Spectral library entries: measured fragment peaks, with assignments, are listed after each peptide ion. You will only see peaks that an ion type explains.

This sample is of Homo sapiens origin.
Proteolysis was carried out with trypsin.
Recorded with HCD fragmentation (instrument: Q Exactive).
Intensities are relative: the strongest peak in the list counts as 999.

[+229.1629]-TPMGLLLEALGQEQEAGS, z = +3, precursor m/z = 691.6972
145.061 142 y2-H2O
163.071 119 y2
173.092 25 internal EA-CO
183.076 28 internal EA-H2O
185.128 28 internal AL
186.087 94 internal GQ
199.180 44 internal LL-CO
201.087 48 internal EA
215.139 27 internal LE-CO
216.098 87 y3-H2O
227.175 50 internal LL
230.170 77 cleaved tag
240.098 153 internal QE-H2O
243.134 166 internal LE
258.108 174 internal QE
296.161 24 internal LEA-H2O
297.119 25 internal GQE-H2O
299.172 32 internal LGQ
303.222 31 a1
314.171 52 internal LEA
315.130 85 internal GQE
329.146 33 internal QEA
331.218 195 b1
356.218 35 internal LLE
368.156 39 internal QEQ-H2O
370.208 31 internal ALGQ
386.167 34 internal QEQ
399.206 32 internal PMGL
428.213 27 internal LGQE
443.188 29 internal GQEQ
559.312 55 b3
616.332 535 b4
701.422 197 a5
729.416 999 b5
814.505 69 a6
842.500 790 b6
955.585 117 b7
1084.626 99 b8
1155.663 108 b9
1268.749 38 b10
Probability: 0.99

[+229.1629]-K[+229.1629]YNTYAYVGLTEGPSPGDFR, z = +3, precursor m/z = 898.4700
136.076 126 imm. Y
175.119 90 y1
230.170 110 cleaved tag
270.108 78 internal PGD
305.161 46 y2-NH3
322.187 819 y2
432.770 120 b3(2+)
474.289 35 b4-H2O(2+)
483.294 260 b4(2+)
564.826 617 b5(2+)
574.262 81 y5-NH3
587.429 69 b1
591.289 115 y5
600.345 999 b6(2+)
681.876 454 b7(2+)
731.411 150 b8(2+)
759.921 233 b9(2+)
775.373 114 y7
815.367 39 y8-NH3
832.394 302 y8
864.534 46 b3
961.439 106 y9
965.580 52 b4
1062.485 159 y10
1100.651 42 a5
1128.644 93 b5
1175.566 46 y11
1199.681 125 b6
1232.591 248 y12
1331.658 92 y13
1362.738 76 b7
1494.722 51 y14
1565.758 41 y15
Probability: 0.99

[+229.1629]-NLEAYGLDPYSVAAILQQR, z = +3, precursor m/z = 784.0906
136.076 453 imm. Y
143.118 78 internal GL-CO
171.113 78 internal GL
175.119 189 y1
230.170 407 cleaved tag
233.128 361 internal PY-CO
242.149 66 internal LQ
256.165 56 internal AAI
261.123 155 internal PY
286.151 84 y2-NH3
303.177 86 y2
330.144 424 internal PYS-H2O
344.213 184 b1
348.155 161 internal PYS
414.209 66 y3-NH3
429.302 77 a2
431.235 158 y3
449.202 66 internal YGLD
457.297 171 b2
544.320 272 y4
558.344 61 a3
586.339 548 b3
629.381 64 a4
657.371 611 b4
728.441 400 y6
792.444 93 a5
799.478 632 y7
820.441 315 b5
877.461 516 b6
898.546 193 y8
962.549 66 a7
985.578 379 y9
990.545 195 b7
1105.571 999 b8
1148.640 133 y10
1245.693 271 y11
Probability: 0.99

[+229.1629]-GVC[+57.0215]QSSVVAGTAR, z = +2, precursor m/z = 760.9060
158.092 136 y1-NH3
175.119 859 y1
229.129 236 y2-NH3
230.170 972 cleaved tag
246.156 76 y2
259.197 126 a1
287.191 767 b1
289.096 69 internal C[+57.0215]Q
330.177 80 y3-NH3
358.265 750 a2
386.259 491 b2
387.199 79 y4-NH3
404.224 124 y4
475.263 256 y5
518.296 240 a3
546.291 367 b3
574.331 85 y6
646.355 83 a4
673.399 90 y7
674.348 357 b4
751.898 249 parent-H2O(2+)
830.404 304 b6-H2O
847.465 401 y9
848.409 899 b6
919.488 228 a7
947.482 999 b7
958.503 83 y10-NH3
975.520 320 y10
1046.544 580 b8
1117.585 99 b9
1135.551 676 y11
1234.618 82 y12
Probability: 0.99

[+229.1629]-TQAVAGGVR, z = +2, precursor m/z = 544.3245
158.092 189 y1-NH3
175.119 508 y1
230.170 999 cleaved tag
257.161 45 y2-NH3
285.155 36 internal VAGG
303.223 65 a1
314.183 35 y3-NH3
331.218 185 b1
371.203 33 y4-NH3
442.240 40 y5-NH3
459.274 225 b2
530.315 252 b3
535.321 65 parent-H2O(2+)
629.379 252 b4
700.421 67 b5
757.432 174 b6
814.461 338 b7
Probability: 0.99